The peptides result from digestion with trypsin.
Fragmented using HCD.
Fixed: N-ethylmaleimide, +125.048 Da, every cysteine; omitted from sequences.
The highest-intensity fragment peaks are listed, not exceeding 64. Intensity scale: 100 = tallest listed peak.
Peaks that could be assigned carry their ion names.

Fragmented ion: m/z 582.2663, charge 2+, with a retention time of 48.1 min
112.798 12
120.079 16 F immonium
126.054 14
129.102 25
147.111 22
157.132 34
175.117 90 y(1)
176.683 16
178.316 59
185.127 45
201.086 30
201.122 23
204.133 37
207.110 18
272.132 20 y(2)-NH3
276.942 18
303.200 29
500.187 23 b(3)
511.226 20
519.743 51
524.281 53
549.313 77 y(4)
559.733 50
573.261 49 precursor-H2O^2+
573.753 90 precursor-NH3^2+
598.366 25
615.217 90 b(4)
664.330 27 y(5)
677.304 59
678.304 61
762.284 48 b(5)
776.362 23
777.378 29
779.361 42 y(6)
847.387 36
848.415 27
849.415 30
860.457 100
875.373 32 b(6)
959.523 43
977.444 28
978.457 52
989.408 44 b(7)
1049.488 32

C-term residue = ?
Residue: arginine (R).

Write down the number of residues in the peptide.
The peptide has 8 residues.

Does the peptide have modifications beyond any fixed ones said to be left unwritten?
No modification to report.

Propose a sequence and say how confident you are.
CRDDFLNR [0.99]